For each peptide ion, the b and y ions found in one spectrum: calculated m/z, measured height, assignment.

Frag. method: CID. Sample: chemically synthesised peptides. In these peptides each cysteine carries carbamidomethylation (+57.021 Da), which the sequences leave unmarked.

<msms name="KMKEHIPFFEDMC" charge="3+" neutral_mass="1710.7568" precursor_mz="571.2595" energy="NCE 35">
<peaks>
<pt moz="179.048" i="8" assignment="y1"/>
<pt moz="259.144" i="1" assignment="b4²⁺"/>
<pt moz="260.143" i="1" assignment="b2"/>
<pt moz="310.089" i="3" assignment="y2"/>
<pt moz="327.673" i="1" assignment="b5²⁺"/>
<pt moz="384.215" i="3" assignment="b6²⁺"/>
<pt moz="388.238" i="1" assignment="b3"/>
<pt moz="425.116" i="1" assignment="y3"/>
<pt moz="432.742" i="1" assignment="b7²⁺"/>
<pt moz="506.276" i="3" assignment="b8²⁺"/>
<pt moz="517.280" i="1" assignment="b4"/>
<pt moz="554.159" i="4" assignment="y4"/>
<pt moz="579.810" i="2" assignment="b9²⁺"/>
<pt moz="598.249" i="1" assignment="y9²⁺"/>
<pt moz="644.331" i="6" assignment="b10²⁺"/>
<pt moz="654.339" i="1" assignment="b5"/>
<pt moz="701.227" i="1" assignment="y5"/>
<pt moz="701.845" i="20" assignment="b11²⁺"/>
<pt moz="726.818" i="1" assignment="y11²⁺"/>
<pt moz="767.365" i="100" assignment="b12²⁺"/>
<pt moz="767.423" i="100" assignment="b6"/>
<pt moz="792.338" i="1" assignment="y12²⁺"/>
<pt moz="848.295" i="1" assignment="y6"/>
<pt moz="864.476" i="1" assignment="b7"/>
<pt moz="945.348" i="2" assignment="y7"/>
<pt moz="1011.544" i="1" assignment="b8"/>
<pt moz="1058.432" i="1" assignment="y8"/>
<pt moz="1158.613" i="1" assignment="b9"/>
<pt moz="1195.491" i="1" assignment="y9"/>
<pt moz="1324.534" i="1" assignment="y10"/>
<pt moz="1402.682" i="1" assignment="b11"/>
</peaks>
</msms>

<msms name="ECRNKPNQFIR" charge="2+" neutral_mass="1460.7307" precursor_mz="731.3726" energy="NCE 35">
<peaks>
<pt moz="288.203" i="1" assignment="y2"/>
<pt moz="290.081" i="1" assignment="b2"/>
<pt moz="339.190" i="1" assignment="y5²⁺"/>
<pt moz="344.663" i="1" assignment="b5²⁺"/>
<pt moz="387.716" i="1" assignment="y6²⁺"/>
<pt moz="393.190" i="1" assignment="b6²⁺"/>
<pt moz="435.271" i="1" assignment="y3"/>
<pt moz="446.182" i="3" assignment="b3"/>
<pt moz="450.211" i="1" assignment="b7²⁺"/>
<pt moz="508.785" i="1" assignment="y8²⁺"/>
<pt moz="514.241" i="1" assignment="b8²⁺"/>
<pt moz="560.225" i="3" assignment="b4"/>
<pt moz="563.330" i="2" assignment="y4"/>
<pt moz="586.836" i="5" assignment="y9²⁺"/>
<pt moz="587.775" i="1" assignment="b9²⁺"/>
<pt moz="644.317" i="2" assignment="b10²⁺"/>
<pt moz="666.851" i="100" assignment="y10²⁺"/>
<pt moz="677.373" i="7" assignment="y5"/>
<pt moz="688.320" i="5" assignment="b5"/>
<pt moz="774.426" i="15" assignment="y6"/>
<pt moz="785.372" i="1" assignment="b6"/>
<pt moz="899.415" i="2" assignment="b7"/>
<pt moz="902.521" i="8" assignment="y7"/>
<pt moz="1016.564" i="10" assignment="y8"/>
<pt moz="1027.474" i="1" assignment="b8"/>
<pt moz="1172.665" i="1" assignment="y9"/>
<pt moz="1174.542" i="1" assignment="b9"/>
<pt moz="1287.626" i="6" assignment="b10"/>
</peaks>
</msms>

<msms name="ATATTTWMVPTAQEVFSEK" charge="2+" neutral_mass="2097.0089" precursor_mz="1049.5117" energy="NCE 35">
<peaks>
<pt moz="345.177" i="1" assignment="b4"/>
<pt moz="363.187" i="1" assignment="y3"/>
<pt moz="446.225" i="1" assignment="b5"/>
<pt moz="510.256" i="3" assignment="y4"/>
<pt moz="519.759" i="1" assignment="y9²⁺"/>
<pt moz="547.272" i="1" assignment="b6"/>
<pt moz="568.285" i="1" assignment="y10²⁺"/>
<pt moz="609.324" i="1" assignment="y5"/>
<pt moz="617.819" i="1" assignment="y11²⁺"/>
<pt moz="683.340" i="1" assignment="y12²⁺"/>
<pt moz="733.352" i="1" assignment="b7"/>
<pt moz="738.367" i="2" assignment="y6"/>
<pt moz="776.379" i="1" assignment="y13²⁺"/>
<pt moz="864.392" i="3" assignment="b8"/>
<pt moz="866.425" i="3" assignment="y7"/>
<pt moz="877.427" i="1" assignment="y15²⁺"/>
<pt moz="937.463" i="1" assignment="y8"/>
<pt moz="963.460" i="14" assignment="b9"/>
<pt moz="963.469" i="14" assignment="y17²⁺"/>
<pt moz="1013.993" i="1" assignment="y18²⁺"/>
<pt moz="1038.510" i="1" assignment="y9"/>
<pt moz="1060.513" i="1" assignment="b10"/>
<pt moz="1135.563" i="100" assignment="y10"/>
<pt moz="1161.561" i="1" assignment="b11"/>
<pt moz="1232.598" i="1" assignment="b12"/>
<pt moz="1234.631" i="25" assignment="y11"/>
<pt moz="1360.657" i="1" assignment="b13"/>
<pt moz="1365.672" i="18" assignment="y12"/>
<pt moz="1489.699" i="1" assignment="b14"/>
<pt moz="1551.751" i="7" assignment="y13"/>
<pt moz="1588.768" i="2" assignment="b15"/>
<pt moz="1652.799" i="3" assignment="y14"/>
<pt moz="1735.836" i="2" assignment="b16"/>
<pt moz="1753.847" i="1" assignment="y15"/>
<pt moz="1822.868" i="1" assignment="b17"/>
<pt moz="1854.894" i="1" assignment="y16"/>
<pt moz="1951.911" i="1" assignment="b18"/>
</peaks>
</msms>

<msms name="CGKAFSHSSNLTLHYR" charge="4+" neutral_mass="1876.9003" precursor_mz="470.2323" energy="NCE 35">
<peaks>
<pt moz="159.085" i="4" assignment="y3³⁺"/>
<pt moz="175.119" i="10" assignment="y1"/>
<pt moz="209.099" i="1" assignment="b4²⁺"/>
<pt moz="218.059" i="9" assignment="b2"/>
<pt moz="230.462" i="2" assignment="y5³⁺"/>
<pt moz="238.124" i="51" assignment="y3²⁺"/>
<pt moz="263.455" i="2" assignment="b7³⁺"/>
<pt moz="268.157" i="7" assignment="y6³⁺"/>
<pt moz="282.634" i="2" assignment="b5²⁺"/>
<pt moz="292.466" i="3" assignment="b8³⁺"/>
<pt moz="294.666" i="28" assignment="y4²⁺"/>
<pt moz="306.171" i="3" assignment="y7³⁺"/>
<pt moz="321.476" i="4" assignment="b9³⁺"/>
<pt moz="326.150" i="2" assignment="b6²⁺"/>
<pt moz="335.182" i="9" assignment="y8³⁺"/>
<pt moz="338.182" i="54" assignment="y2"/>
<pt moz="345.190" i="20" assignment="y5²⁺"/>
<pt moz="346.154" i="5" assignment="b3"/>
<pt moz="359.491" i="6" assignment="b10³⁺"/>
<pt moz="364.193" i="3" assignment="y9³⁺"/>
<pt moz="394.679" i="31" assignment="b7²⁺"/>
<pt moz="397.185" i="10" assignment="b11³⁺"/>
<pt moz="401.732" i="12" assignment="y6²⁺"/>
<pt moz="409.879" i="51" assignment="y10³⁺"/>
<pt moz="417.191" i="10" assignment="b4"/>
<pt moz="430.868" i="23" assignment="b12³⁺"/>
<pt moz="438.195" i="25" assignment="b8²⁺"/>
<pt moz="438.890" i="21" assignment="y11³⁺"/>
<pt moz="468.563" i="1" assignment="b13³⁺"/>
<pt moz="475.241" i="62" assignment="y3"/>
<pt moz="481.711" i="18" assignment="b9²⁺"/>
<pt moz="502.270" i="37" assignment="y8²⁺"/>
<pt moz="511.592" i="21" assignment="y13³⁺"/>
<pt moz="538.733" i="67" assignment="b10²⁺"/>
<pt moz="545.786" i="71" assignment="y9²⁺"/>
<pt moz="554.290" i="10" assignment="y14³⁺"/>
<pt moz="564.260" i="11" assignment="b5"/>
<pt moz="568.603" i="20" assignment="b15³⁺"/>
<pt moz="573.297" i="20" assignment="y15³⁺"/>
<pt moz="588.325" i="100" assignment="y4"/>
<pt moz="595.275" i="74" assignment="b11²⁺"/>
<pt moz="614.315" i="23" assignment="y10²⁺"/>
<pt moz="645.798" i="46" assignment="b12²⁺"/>
<pt moz="651.292" i="8" assignment="b6"/>
<pt moz="657.831" i="10" assignment="y11²⁺"/>
<pt moz="689.373" i="29" assignment="y5"/>
<pt moz="702.340" i="14" assignment="b13²⁺"/>
<pt moz="731.365" i="1" assignment="y12²⁺"/>
<pt moz="766.884" i="5" assignment="y13²⁺"/>
<pt moz="788.351" i="2" assignment="b7"/>
<pt moz="802.457" i="4" assignment="y6"/>
<pt moz="830.931" i="1" assignment="y14²⁺"/>
<pt moz="852.402" i="1" assignment="b15²⁺"/>
<pt moz="859.442" i="1" assignment="y15²⁺"/>
<pt moz="875.383" i="1" assignment="b8"/>
<pt moz="916.500" i="2" assignment="y7"/>
<pt moz="962.415" i="1" assignment="b9"/>
<pt moz="1003.532" i="1" assignment="y8"/>
<pt moz="1090.564" i="1" assignment="y9"/>
</peaks>
</msms>